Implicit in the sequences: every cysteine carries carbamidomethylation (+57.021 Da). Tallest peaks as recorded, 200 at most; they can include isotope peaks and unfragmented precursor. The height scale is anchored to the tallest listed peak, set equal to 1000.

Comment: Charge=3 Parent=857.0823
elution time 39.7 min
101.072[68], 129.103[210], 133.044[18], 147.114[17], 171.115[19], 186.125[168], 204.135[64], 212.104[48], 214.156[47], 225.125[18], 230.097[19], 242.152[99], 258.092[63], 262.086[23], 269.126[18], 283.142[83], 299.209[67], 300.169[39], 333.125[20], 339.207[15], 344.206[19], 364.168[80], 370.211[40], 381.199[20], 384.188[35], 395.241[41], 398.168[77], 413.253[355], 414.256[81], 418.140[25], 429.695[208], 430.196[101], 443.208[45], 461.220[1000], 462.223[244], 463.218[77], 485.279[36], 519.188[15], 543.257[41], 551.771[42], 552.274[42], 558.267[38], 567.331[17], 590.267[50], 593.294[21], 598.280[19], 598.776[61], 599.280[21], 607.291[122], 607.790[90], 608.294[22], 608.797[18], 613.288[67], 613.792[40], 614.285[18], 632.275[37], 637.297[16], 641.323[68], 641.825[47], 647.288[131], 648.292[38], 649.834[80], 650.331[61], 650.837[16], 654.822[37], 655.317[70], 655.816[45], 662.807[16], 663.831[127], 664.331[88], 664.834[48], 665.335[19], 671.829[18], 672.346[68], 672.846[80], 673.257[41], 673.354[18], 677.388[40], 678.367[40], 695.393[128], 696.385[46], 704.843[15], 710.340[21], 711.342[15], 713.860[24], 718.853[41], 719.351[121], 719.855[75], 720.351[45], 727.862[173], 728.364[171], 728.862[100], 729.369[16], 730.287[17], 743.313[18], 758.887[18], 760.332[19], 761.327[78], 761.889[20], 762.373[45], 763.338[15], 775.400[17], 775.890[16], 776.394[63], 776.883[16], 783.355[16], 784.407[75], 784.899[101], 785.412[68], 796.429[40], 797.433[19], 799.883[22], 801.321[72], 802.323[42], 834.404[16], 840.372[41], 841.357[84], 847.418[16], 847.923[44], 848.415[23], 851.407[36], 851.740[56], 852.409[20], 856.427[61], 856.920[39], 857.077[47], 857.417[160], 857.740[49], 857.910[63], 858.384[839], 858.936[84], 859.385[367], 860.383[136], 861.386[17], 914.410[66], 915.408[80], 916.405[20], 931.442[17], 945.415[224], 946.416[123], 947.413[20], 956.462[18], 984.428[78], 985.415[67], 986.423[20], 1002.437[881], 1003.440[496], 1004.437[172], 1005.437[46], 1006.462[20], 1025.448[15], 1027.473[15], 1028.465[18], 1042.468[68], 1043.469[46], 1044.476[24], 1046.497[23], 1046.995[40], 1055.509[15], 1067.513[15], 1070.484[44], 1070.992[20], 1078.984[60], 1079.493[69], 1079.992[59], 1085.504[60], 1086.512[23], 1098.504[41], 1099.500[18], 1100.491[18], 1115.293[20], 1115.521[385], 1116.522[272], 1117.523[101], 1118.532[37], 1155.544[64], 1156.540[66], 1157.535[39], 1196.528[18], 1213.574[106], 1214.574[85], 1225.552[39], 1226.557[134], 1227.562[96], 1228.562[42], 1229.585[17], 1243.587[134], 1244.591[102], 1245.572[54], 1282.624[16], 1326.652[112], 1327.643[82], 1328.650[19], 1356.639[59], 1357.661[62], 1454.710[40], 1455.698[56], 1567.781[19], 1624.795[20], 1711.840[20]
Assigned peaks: y1 +K at 147.114 | y2 +G at 204.135 | y3 +C at 364.168 | y4 +P at 461.220 | y5 +E at 590.267 | y6 +G at 647.288 | y7 +N at 761.327 | y8++ +P at 429.695 | y9 +S at 945.415 | y10 +G at 1002.437 | y11 +L at 1115.521 | y11++ at 558.267 | y12 +Q at 1243.587 | y13 +L at 1356.639 | y20++ at 1078.984 | b2 +IG at 171.115 | b3 +K at 299.209 | b4 +N at 413.253 | b6 +PG at 567.331 | b7 +Q at 695.393 | b8 +T at 796.429 | b9 +C at 956.462 | b10 +E at 1085.504 | b10++ at 543.257 | b11 +Q at 1213.574 | b11++ at 607.291 | b12 +L at 1326.652 | b12++ at 663.831 | b13 +Q at 1454.710 | b13++ at 727.862 | b14 +L at 1567.781 | b14++ at 784.407 | b15 +G at 1624.795 | b16 +S at 1711.840 | y1-H2O at 129.103 | y2-H2O at 186.125 | y4-H2O at 443.208 | y7-H2O at 743.313 | y8-H2O at 840.372 | y8-NH3 at 841.357 | y10-H2O at 984.428 | y10-NH3 at 985.415 | y11-NH3 at 1098.504 | y12-H2O at 1225.552 | y12-NH3 at 1226.557 | y12-H2O++ at 613.288 | y20-NH3++ at 1070.484 | b4-H2O at 395.241 | b7-H2O at 677.388 | b7-NH3 at 678.367 | b10-H2O at 1067.513 | b11-NH3 at 1196.528 | b11-H2O++ at 598.280 | b11-NH3++ at 598.776 | b12-H2O++ at 654.822 | b12-NH3++ at 655.317 | b13-H2O++ at 718.853 | b13-NH3++ at 719.351 | b14-H2O++ at 775.400 | b14-NH3++ at 775.890 | b16-H2O++ at 847.418 | b16-NH3++ at 847.923 | b20-NH3++ at 1046.497 | p-NH3+++ at 851.407 | p+++ at 857.077 | int. NP at 212.104 | int. QL-CO at 214.156 | int. PC-CO at 230.097 | int. QL at 242.152 | int. PC at 258.092 | int. TC at 262.086 | int. NPG at 269.126 | int. PGQ at 283.142 | int. GKN at 300.169 | int. QLQ at 370.211 | int. PGQT at 384.188 | int. PNGE at 398.168 | int. CEQ at 418.140 | int. QTCE at 519.188 | immonium Q at 101.072 | immonium C(cam) at 133.044 | b4 isotope at 414.256 | y8++ isotope at 430.196 | y4 isotope at 462.223 | b11-NH3++ isotope at 599.280 | b11++ isotope at 607.790 | b11++ 2nd isotope at 608.294 | b11++ 3rd isotope at 608.797 | y12-H2O++ isotope at 613.792 | y6 isotope at 648.292 | b12-NH3++ isotope at 655.816 | b12++ isotope at 664.331 | b12++ 2nd isotope at 664.834 | b12++ 3rd isotope at 665.335 | b13-NH3++ isotope at 719.855 | b13-NH3++ 2nd isotope at 720.351 | b13++ isotope at 728.364 | b13++ 2nd isotope at 728.862 | b13++ 3rd isotope at 729.369 | b8 isotope at 797.433 | p-NH3+++ isotope at 851.740 | y9 isotope at 946.416 | y9 2nd isotope at 947.413 | y10-NH3 isotope at 986.423 | y10 isotope at 1003.440 | y10 2nd isotope at 1004.437 | y10 3rd isotope at 1005.437 | b20-NH3++ isotope at 1046.995 | y20-NH3++ isotope at 1070.992 | y20++ isotope at 1079.493 | y20++ 2nd isotope at 1079.992 | b10 isotope at 1086.512 | y11-NH3 isotope at 1099.500 | y11 isotope at 1116.522 | y11 2nd isotope at 1117.523 | y11 3rd isotope at 1118.532 | b11 isotope at 1214.574 | y12-NH3 isotope at 1227.562 | y12-NH3 2nd isotope at 1228.562 | y12 isotope at 1244.591
Assignment: IGKNPGQTCEQLQLGSPNGEPCGK, very strong, 99%
Modified residues: only the fixed ones
Formula: C105H173N33O38S2
Calculated mass: 2568.2061 Da
Intensity explained: 71%
Backbone bonds with an ion: 21 of 23
Precursor neutral mass: 2568.225 Da

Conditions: Taxonomy: Homo sapiens. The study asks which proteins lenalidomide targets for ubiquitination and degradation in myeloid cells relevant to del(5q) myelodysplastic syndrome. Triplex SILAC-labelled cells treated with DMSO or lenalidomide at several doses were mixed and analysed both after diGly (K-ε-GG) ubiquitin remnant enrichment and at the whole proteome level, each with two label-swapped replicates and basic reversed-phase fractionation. The sample: extract: whole proteome; method: triplex SILAC (light/medium/heavy), basic reversed-phase fractionation, Q Exactive; silac mix: light DMSO, medium lenalidomide 1 uM, heavy lenalidomide 10 uM; fraction: 22. The protein sample was treated with trypsin for digestion. The peptide ions were fragmented by HCD.